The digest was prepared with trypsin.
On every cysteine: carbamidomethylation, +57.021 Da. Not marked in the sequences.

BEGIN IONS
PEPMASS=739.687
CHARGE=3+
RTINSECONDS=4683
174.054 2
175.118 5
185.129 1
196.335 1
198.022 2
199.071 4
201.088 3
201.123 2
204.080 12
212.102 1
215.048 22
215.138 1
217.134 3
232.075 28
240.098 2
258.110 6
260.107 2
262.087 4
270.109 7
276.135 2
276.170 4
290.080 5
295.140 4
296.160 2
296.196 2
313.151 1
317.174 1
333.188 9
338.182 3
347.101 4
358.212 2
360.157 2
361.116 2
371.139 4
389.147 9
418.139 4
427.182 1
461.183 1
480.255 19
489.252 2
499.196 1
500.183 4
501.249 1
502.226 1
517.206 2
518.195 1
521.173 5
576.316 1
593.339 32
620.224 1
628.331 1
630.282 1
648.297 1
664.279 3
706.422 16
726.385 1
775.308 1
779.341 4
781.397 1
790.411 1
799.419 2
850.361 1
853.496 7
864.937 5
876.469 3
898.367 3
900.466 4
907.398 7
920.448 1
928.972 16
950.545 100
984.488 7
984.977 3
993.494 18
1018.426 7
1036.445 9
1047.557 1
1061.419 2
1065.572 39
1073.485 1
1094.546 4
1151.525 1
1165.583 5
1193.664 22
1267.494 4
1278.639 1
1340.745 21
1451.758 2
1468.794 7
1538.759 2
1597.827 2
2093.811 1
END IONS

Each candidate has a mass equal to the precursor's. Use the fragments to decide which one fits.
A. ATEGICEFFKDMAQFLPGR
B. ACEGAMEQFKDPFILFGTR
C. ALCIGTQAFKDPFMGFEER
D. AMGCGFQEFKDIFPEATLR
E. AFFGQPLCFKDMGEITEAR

Answer: B, ACEGAMEQFKDPFILFGTR.

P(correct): 0.99
Labelled peaks:
  175.118 y1
  204.080 a2
  232.075 b2
  240.098 internal-EQ-H2O
  258.110 internal-EQ
  260.107 internal-GAM
  262.087 internal-CE-CO
  276.135 internal-QF
  276.170 y2
  290.080 internal-CE
  333.188 y3
  347.101 internal-CEG
  358.212 internal-PFI
  360.157 internal-DPF
  361.116 b3
  371.139 internal-MEQ-H2O
  389.147 internal-MEQ
  418.139 b4
  480.255 y4
  576.316 y5-NH3
  593.339 y5
  620.224 b6
  706.422 y6
  726.385 y12-NH3(2+)
  790.411 y13-H2O(2+)
  799.419 y13(2+)
  853.496 y7
  864.937 y14(2+)
  900.466 y15(2+)
  920.448 y16-NH3(2+)
  928.972 y16(2+)
  950.545 y8
  984.488 y17-H2O(2+)
  984.977 y17-NH3(2+)
  993.494 y17(2+)
  1047.557 y9-H2O
  1065.572 y9
  1193.664 y10
  1267.494 b11
  1340.745 y11
  1451.758 y12-NH3
  1468.794 y12
  1597.827 y13